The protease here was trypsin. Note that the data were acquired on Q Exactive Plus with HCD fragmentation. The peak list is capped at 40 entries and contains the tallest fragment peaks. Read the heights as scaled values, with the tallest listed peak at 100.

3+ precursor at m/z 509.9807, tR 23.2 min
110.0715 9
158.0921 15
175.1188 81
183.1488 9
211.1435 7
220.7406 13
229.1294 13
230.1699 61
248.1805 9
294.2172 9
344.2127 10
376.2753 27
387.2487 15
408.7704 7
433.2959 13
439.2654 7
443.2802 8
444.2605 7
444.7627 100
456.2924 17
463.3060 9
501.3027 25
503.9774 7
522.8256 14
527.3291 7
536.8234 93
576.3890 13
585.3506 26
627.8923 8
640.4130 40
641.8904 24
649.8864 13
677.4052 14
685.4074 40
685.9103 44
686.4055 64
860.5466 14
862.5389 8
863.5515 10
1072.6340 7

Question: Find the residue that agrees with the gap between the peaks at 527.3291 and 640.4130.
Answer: Gap of 113.0839 observed, consistent with residue mass 113.0841 for leucine or isoleucine (L/I).

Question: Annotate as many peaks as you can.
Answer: 175.1188 y1 +R; 456.2924 y4 +PIA; 527.3291 y5 +A; 640.4130 y6 +L; 294.2172 b1²⁺ +(tmt)-K(tmt); 387.2487 b3²⁺ +GE; 444.7627 b4²⁺ +D; 501.3027 b5²⁺ +L; 1072.6340 b6 +A; 536.8234 b6²⁺; 585.3506 b7²⁺ +P; 641.8904 b8²⁺ +I; 677.4052 b9²⁺ +A; 158.0921 y1-NH3; 229.1294 y2-NH3; 439.2654 y4-NH3; 503.9774 p-H2O³⁺; 183.1488 internal-PI-CO; 211.1435 internal-PI; 230.1699 tag ion

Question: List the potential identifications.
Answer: (tmt)-K(tmt)GEDLAPIAR - 99%

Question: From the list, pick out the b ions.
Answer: b1, b3, b4, b5, b6, b7, b8 and b9.

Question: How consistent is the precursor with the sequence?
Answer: Theoretical m/z 509.9802; mass error +1.1 ppm.

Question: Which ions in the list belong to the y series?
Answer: y1, y4, y5 and y6.

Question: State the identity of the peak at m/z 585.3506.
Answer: The signal at m/z 585.3506 is annotated b7²⁺: the first 7 residues (KGEDLAP), charge 2+.